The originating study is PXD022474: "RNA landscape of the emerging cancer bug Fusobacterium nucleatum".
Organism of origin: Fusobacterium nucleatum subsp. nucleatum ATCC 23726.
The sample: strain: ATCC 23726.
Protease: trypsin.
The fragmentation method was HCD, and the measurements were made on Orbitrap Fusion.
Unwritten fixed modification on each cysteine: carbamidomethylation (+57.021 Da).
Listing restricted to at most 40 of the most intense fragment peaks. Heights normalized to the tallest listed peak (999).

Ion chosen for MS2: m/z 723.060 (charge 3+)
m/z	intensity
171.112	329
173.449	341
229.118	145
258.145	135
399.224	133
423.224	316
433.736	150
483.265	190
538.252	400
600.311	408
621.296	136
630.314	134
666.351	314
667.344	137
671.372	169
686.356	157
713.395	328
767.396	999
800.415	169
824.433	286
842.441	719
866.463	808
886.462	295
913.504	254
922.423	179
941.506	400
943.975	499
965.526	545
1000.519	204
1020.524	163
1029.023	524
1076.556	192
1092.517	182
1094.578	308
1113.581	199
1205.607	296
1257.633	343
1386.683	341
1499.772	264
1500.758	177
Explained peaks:
600.311 y6
713.395 y7 +I
842.441 y8 +E
941.506 y9 +V
1113.581 b10
Suggested sequence: EEVKELIASNLVEIGGHTTK
Reliability: 90%
Cleavages seen: 5 of 19
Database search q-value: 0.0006
Protein match: Polysaccharide deacetylase (HMPREF0397_0556, D5RBH1)
Location: 219-238
Taxon: Fusobacterium nucleatum
Measured neutral mass: 2166.158 Da
Order taken from the database: E1-N10, G15-K20
Probably mixed in: IGIDGSKLEYEVVTKDFEK/3 at m/z 724.05, with b2 171.112, b4 399.224, y3 423.224, y4 538.252, y5 666.351, b7 671.372, y6 767.396, y7 866.463, b9 913.504, y8 965.526, y9 1094.578, b11 1205.607, y10 1257.633, y11 1386.683, y12 1499.772